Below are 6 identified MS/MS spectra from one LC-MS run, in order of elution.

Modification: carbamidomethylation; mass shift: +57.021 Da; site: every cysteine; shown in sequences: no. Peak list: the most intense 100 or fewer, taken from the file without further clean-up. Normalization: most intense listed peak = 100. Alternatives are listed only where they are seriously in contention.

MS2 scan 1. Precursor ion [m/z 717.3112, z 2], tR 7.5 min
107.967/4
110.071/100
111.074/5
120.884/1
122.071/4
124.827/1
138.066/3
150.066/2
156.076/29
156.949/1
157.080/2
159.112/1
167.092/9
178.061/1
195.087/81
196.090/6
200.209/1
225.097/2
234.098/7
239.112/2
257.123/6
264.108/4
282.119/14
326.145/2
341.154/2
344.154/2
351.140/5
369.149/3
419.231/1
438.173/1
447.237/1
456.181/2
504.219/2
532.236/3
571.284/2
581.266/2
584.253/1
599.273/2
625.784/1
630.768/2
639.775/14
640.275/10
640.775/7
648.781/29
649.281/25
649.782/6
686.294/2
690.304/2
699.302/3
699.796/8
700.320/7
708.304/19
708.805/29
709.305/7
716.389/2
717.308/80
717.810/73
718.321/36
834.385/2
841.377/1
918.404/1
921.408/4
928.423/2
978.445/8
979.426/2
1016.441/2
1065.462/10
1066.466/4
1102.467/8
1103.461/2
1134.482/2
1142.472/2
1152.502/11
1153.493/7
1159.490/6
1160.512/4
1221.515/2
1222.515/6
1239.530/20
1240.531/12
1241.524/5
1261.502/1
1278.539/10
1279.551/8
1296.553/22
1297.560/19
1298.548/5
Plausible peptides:
1. HGSSSGSSSRYGQH [99%]
PTMs: none | Precursor error: -0.1 ppm | From protein: Hornerin (HRNR, Q86YZ3) | Protein positions: 2149-2162 | Precursor neutral mass: 1432.608 Da | Order not shown by the fragments: S8-R10, G12-Q13
Interpreted peaks:
110.071	imm(H)
195.087	b2
717.308	parent++
717.810	parent++ isotope
708.805	parent-NH3++
648.781	y13++
156.076	y1
649.281	y13++ isotope
1296.553	y13
1239.530	y12
1297.560	y13 isotope
708.304	parent-H2O++
282.119	b3
639.775	b13++
1240.531	y12 isotope
1152.502	y11
1278.539	b13
1065.462	y10
640.275	b13++ isotope
167.092	a2
978.445	y9
1279.551	b13 isotope
640.775	b13++ 2nd isotope
709.305	parent-NH3++ isotope
1222.515	y12-NH3
649.782	y13++ 2nd isotope
196.090	b2 isotope
351.140	b4-H2O
1241.524	y12 2nd isotope
111.074	imm(H) isotope
1066.466	y10 isotope
921.408	y8
264.108	b3-H2O
138.066	y1-H2O
369.149	b4
1221.515	y12-H2O
456.181	b5
630.768	b13-H2O++
341.154	y3
1134.482	y11-H2O
157.080	y1 isotope
504.219	y4
834.385	y7
1261.502	b13-NH3
438.173	b5-H2O

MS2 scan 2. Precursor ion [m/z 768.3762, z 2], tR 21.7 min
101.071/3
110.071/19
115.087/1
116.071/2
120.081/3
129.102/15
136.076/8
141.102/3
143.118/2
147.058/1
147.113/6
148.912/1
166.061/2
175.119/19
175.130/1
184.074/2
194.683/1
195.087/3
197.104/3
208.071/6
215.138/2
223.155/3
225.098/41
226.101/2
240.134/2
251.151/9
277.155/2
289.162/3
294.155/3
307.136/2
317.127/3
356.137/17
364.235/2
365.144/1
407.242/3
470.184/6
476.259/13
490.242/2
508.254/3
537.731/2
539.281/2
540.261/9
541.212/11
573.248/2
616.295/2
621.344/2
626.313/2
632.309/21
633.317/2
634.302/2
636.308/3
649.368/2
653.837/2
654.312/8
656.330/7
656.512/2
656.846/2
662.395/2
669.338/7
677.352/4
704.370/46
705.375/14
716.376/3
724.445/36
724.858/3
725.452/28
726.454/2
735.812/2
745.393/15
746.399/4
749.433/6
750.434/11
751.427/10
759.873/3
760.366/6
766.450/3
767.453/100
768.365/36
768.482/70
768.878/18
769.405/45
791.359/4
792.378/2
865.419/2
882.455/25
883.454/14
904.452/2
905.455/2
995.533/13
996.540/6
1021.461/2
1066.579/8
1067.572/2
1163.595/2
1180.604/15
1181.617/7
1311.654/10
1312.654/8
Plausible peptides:
1. SHMNALHLGSQANR [99%]
PTMs: none | Precursor error: -2.9 ppm | From protein: Glucose-6-phosphate 1-dehydrogenase (G6PD, P11413) | Protein positions: 123-136 | Precursor neutral mass: 1534.738 Da | Order not shown by the fragments: G9-A12
Interpreted peaks:
225.098	b2
882.455	y8
632.309	y6
175.119	y1
110.071	imm(H)
356.137	b3
745.393	y7
1180.604	y11
883.454	y8 isotope
995.533	y9
541.212	b5
1311.654	y12
251.151	int LH
654.312	b6
1066.579	y10
1312.654	y12 isotope
1181.617	y11 isotope
656.330	y12++
470.184	b4
996.540	y9 isotope
791.359	b7
746.399	y7 isotope
223.155	int LH-CO
197.104	a2
101.071	imm(Q)
759.873	parent-NH3++
724.858	y13++
317.127	int MNA
289.162	y2
904.452	b8
865.419	y8-NH3
633.317	y6 isotope
226.101	b2 isotope
905.455	b8 isotope
1163.595	y11-NH3
364.235	int LHL

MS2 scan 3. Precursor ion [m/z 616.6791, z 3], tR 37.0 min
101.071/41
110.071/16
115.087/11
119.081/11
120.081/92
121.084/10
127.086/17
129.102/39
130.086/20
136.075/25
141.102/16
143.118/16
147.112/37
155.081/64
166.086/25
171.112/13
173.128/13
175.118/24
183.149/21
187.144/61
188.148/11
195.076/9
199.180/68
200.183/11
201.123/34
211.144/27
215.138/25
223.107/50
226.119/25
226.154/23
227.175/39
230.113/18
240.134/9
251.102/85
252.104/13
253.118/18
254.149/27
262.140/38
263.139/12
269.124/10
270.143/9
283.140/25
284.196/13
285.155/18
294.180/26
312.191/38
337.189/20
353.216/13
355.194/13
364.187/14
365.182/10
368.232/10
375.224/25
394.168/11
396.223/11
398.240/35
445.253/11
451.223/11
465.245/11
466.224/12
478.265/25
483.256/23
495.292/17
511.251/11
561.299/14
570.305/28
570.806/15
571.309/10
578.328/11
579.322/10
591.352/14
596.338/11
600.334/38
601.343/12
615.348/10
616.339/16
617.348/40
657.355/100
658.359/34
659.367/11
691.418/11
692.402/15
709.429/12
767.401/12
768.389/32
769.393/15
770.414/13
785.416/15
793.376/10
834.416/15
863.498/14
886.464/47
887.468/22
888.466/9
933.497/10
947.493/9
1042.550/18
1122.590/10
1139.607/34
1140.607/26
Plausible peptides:
1. ILGNPLTPGVTQGPQIDK [99%]
PTMs: none | Precursor error: +0.1 ppm | From protein: Aldehyde dehydrogenase 1A1 (ALDH1A1, P00352) | Protein positions: 331-348 | Precursor neutral mass: 1847.015 Da | Order not shown by the fragments: L6-T7, P14-Q15
Interpreted peaks:
657.355	y6
199.180	a2
886.464	y8
101.071	imm(Q)
227.175	b2
129.102	y1-H2O
262.140	y2
600.334	y5
312.191	int PLT
147.112	y1
398.240	b4
658.359	y6 isotope
1139.607	y11
768.389	y7-NH3
570.305	y11++
254.149	int PGV
1140.607	y11 isotope
294.180	int PLT-H2O
375.224	y3
478.265	b5-NH3
283.140	int QGP
483.256	int PGVTQ
887.468	y8 isotope
130.086	y1-NH3
1042.550	y10
285.155	int LGN
495.292	b5
692.402	b7-NH3
570.806	y11++ isotope
769.393	y7-NH3 isotope
785.416	y7
561.299	y11-H2O++
863.498	b9
591.352	b6-NH3
284.196	b3
767.401	y7-H2O
709.429	b7
601.343	y5 isotope
659.367	y6 2nd isotope
691.418	b7-H2O
200.183	a2 isotope
396.223	int GPQI
269.124	int GNP
1122.590	y11-NH3
571.309	y11++ 2nd isotope
888.466	y8 2nd isotope

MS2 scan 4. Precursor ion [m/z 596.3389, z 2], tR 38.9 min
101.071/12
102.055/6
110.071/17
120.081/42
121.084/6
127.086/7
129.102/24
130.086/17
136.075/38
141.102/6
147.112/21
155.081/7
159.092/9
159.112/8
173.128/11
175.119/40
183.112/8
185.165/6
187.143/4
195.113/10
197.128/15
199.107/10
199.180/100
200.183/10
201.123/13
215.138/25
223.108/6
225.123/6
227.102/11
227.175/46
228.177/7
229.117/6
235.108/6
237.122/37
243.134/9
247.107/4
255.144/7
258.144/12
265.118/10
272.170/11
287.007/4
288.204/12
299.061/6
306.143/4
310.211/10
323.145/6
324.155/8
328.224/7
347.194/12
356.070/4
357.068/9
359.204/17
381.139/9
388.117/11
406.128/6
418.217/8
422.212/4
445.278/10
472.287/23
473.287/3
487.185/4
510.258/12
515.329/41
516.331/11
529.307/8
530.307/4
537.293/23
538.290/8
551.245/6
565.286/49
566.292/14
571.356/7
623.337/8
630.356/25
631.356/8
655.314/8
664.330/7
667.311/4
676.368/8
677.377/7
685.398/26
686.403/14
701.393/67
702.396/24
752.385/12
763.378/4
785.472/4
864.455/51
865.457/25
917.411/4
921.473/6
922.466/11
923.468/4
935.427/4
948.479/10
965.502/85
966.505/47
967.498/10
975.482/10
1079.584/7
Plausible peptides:
1. LLTYADNILR [99%]
PTMs: none | Precursor error: -2.2 ppm | From protein: Peptide-N(4)-(N-acetyl-beta-glucosaminyl)asparagine amidase (NGLY1, Q96IV0) | Protein positions: 35-44 | Precursor neutral mass: 1190.663 Da | Order not shown by the fragments: N7-I8
Interpreted peaks:
199.180	a2
965.502	y8
701.393	y6
864.455	y7
966.505	y8 isotope
227.175	b2
515.329	y4
175.119	y1
136.075	imm(Y)
630.356	y5
865.457	y7 isotope
702.396	y6 isotope
288.204	y2
516.331	y4 isotope
948.479	y8-NH3
310.211	b3-H2O
200.183	a2 isotope
631.356	y5 isotope
228.177	b2 isotope
328.224	b3

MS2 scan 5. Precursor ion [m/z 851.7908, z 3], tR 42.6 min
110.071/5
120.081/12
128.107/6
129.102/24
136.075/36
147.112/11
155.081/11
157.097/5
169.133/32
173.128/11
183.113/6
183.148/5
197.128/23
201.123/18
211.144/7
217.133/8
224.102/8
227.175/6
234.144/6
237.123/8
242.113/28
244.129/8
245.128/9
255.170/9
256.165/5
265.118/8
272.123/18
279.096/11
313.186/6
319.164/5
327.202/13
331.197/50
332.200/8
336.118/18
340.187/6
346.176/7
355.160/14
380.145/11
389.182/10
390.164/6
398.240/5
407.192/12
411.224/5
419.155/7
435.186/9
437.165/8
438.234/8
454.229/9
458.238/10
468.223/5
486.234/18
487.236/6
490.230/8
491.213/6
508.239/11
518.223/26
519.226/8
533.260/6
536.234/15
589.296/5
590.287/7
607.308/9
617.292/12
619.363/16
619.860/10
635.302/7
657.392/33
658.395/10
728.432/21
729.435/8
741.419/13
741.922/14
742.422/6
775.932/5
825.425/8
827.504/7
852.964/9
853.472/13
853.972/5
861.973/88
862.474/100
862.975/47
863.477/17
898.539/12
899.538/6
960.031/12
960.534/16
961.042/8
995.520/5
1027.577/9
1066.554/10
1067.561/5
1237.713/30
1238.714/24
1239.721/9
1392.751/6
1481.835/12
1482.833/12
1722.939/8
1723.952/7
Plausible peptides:
1. VTYDGVPVPGSPFPLEAVAPTKPSK [99%]
PTMs: none | Precursor error: -0.8 ppm | From protein: Filamin-A (FLNA, P21333) | Protein positions: 1045-1069 | Precursor neutral mass: 2552.351 Da | Order not shown by the fragments: V1-T2, Y3-G5, P7-V8, P9-S11, P12-F13, P14-L15, P20-K22
Interpreted peaks:
862.474	y17++ isotope
861.973	y17++
331.197	y3
862.975	y17++ 2nd isotope
136.075	imm(Y)
657.392	y6
169.133	int VP-CO
1237.713	y12
242.113	int PGS
518.223	b5-H2O
129.102	y1-H2O
1238.714	y12 isotope
197.128	int VP
728.432	y7
336.118	int YDG
201.123	b2
272.123	int DGV
486.234	int PGSPF
863.477	y17++ 3rd isotope
619.363	y12++
960.534	y19++ isotope
536.234	b5
741.922	y14++ isotope
327.202	int PTK
741.419	y14++
1481.835	y14
120.081	imm(F)
1482.833	y14 isotope
898.539	y9
617.292	b6-H2O
960.031	y19++
508.239	a5
173.128	a2
380.145	int TYD
147.112	y1
279.096	int YD
155.081	int PG
619.860	y12++ isotope
389.182	int GSPF
658.395	y6 isotope
607.308	a6
1239.721	y12 2nd isotope
1027.577	y10
435.186	int YDGV
245.128	int PF
224.102	int PGS-H2O
438.234	int PVPGS
237.123	int TY-CO
1722.939	y17
217.133	int PF-CO
265.118	int TY
519.226	b5-H2O isotope
729.435	y7 isotope
437.165	int TYDG
961.042	y19++ 2nd isotope
332.200	y3 isotope
211.144	int PL
827.504	y8
1723.952	y17 isotope
635.302	b6
346.176	b3-H2O
487.236	int PGSPF isotope
183.113	b2-H2O
313.186	y3-H2O
340.187	int PLE
899.538	y9 isotope
234.144	y2
742.422	y14++ 2nd isotope
157.097	y3-H2O++
183.148	int PL-CO
411.224	int PLEA
775.932	y15-H2O++
398.240	int APTK

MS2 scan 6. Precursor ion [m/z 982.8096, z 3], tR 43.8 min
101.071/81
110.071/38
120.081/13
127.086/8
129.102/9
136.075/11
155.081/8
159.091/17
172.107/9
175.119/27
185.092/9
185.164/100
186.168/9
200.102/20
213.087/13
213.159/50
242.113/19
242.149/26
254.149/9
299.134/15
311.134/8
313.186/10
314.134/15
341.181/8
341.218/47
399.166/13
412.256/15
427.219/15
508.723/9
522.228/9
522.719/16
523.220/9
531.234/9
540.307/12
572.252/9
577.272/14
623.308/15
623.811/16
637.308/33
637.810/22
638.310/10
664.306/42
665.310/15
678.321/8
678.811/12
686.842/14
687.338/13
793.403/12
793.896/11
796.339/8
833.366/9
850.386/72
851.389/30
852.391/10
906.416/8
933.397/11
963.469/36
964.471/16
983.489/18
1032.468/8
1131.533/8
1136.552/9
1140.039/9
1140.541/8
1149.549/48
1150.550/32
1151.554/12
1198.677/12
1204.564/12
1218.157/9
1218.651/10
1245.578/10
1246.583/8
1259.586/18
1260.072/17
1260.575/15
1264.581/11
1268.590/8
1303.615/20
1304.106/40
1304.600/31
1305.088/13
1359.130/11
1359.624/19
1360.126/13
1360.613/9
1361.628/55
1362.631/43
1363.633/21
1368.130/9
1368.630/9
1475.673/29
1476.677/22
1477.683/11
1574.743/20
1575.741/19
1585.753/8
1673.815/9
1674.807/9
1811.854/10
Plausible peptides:
1. VLQAQECGHLHVVNPDWLWSCLER [99%]
PTMs: only the fixed ones | Precursor error: +0.2 ppm | From protein: RNA polymerase II subunit A C-terminal domain phosphatase (CTDP1, Q9Y5B0) | Protein positions: 694-717 | Precursor neutral mass: 2945.407 Da | Order not shown by the fragments: V1-L2, E6-L10, C21-E23
Interpreted peaks:
185.164	a2
101.071	imm(Q)
850.386	y6
1361.628	y10
213.159	b2
1149.549	y8
341.218	b3
1362.631	y10 isotope
664.306	y5
1304.106	y21++ isotope
110.071	imm(H)
963.469	y7
637.308	b11++
1150.550	y8 isotope
1304.600	y21++ 2nd isotope
851.389	y6 isotope
1475.673	y11
175.119	y1
242.149	int LQ
1476.677	y11 isotope
637.810	b11++ isotope
1363.633	y10 2nd isotope
1574.743	y12
200.102	int QA
1303.615	y21++
1359.624	y22-NH3++ isotope
1575.741	y12 isotope
1259.586	y20-NH3++
159.091	imm(W)
964.471	y7 isotope
412.256	b4
665.310	y5 isotope
686.842	b12++
577.272	y4
213.087	int PD
1360.126	y22-NH3++ 2nd isotope
399.166	int PDW
687.338	b12++ isotope
793.403	b14++
1151.554	y8 2nd isotope
540.307	b5
1477.683	y11 2nd isotope
1359.130	y22-NH3++
1264.581	y9
313.186	int LQA
638.310	b11++ 2nd isotope
852.391	y6 2nd isotope
833.366	y6-NH3
1673.815	y13
172.107	int QA-CO
1136.552	b10
186.168	a2 isotope
1674.807	y13 isotope
185.092	int PD-CO
1131.533	y8-H2O
678.321	b12-NH3++

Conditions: The sample was sourced from Homo sapiens. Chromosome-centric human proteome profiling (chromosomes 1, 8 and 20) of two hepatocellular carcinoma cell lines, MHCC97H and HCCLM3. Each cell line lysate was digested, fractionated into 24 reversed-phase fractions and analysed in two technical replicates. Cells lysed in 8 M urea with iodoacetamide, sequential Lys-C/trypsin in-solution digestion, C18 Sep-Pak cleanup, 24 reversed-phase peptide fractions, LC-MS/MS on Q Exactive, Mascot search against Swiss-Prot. The sample: run type: fraction series; strain: MHCC97H; material: cells; health: hepatocellular carcinoma; method: Q Exactive, data-dependent LC-MS/MS. MS2 fragmentation method: HCD.